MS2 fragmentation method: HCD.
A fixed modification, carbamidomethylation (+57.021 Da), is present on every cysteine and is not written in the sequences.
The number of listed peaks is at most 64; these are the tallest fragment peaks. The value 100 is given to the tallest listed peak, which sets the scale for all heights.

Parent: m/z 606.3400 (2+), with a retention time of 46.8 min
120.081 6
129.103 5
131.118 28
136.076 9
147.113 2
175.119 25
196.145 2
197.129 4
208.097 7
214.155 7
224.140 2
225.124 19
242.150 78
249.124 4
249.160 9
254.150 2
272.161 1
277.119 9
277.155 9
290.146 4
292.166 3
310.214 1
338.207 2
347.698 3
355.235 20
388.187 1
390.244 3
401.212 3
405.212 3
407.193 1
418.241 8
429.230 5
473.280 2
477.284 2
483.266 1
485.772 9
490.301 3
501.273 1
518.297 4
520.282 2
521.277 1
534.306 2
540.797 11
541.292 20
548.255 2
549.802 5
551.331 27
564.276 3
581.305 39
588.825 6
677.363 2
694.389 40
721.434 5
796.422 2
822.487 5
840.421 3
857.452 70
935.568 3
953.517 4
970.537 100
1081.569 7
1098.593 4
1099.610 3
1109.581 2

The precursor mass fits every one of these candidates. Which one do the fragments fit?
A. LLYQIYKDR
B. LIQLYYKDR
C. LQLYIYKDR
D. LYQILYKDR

C, peptide LQLYIYKDR. b and y ion matches: 10 for A, 9 for B, 15 for C and 11 for D.

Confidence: 0.90
Fragment annotation: 175.119 = y1 | 290.146 = y2 | 418.241 = y3 | 581.305 = y4 | 694.389 = y5 | 347.698 = y5++ | 857.452 = y6 | 429.230 = y6++ | 970.537 = y7 | 485.772 = y7++ | 1098.593 = y8 | 549.802 = y8++ | 242.150 = b2 | 355.235 = b3 | 518.297 = b4 | 401.212 = y3-NH3 | 564.276 = y4-NH3 | 677.363 = y5-NH3 | 840.421 = y6-NH3 | 953.517 = y7-NH3 | 1081.569 = y8-NH3 | 540.797 = y8-H2O++ | 541.292 = y8-NH3++ | 224.140 = b2-H2O | 225.124 = b2-NH3 | 338.207 = b3-NH3 | 501.273 = b4-NH3 | 214.155 = a2 | 490.301 = a4 | 249.160 = internal LY-CO | 277.155 = internal LY | 292.166 = internal YK | 405.212 = internal QLY | 407.193 = internal YKD | 136.076 = Y immonium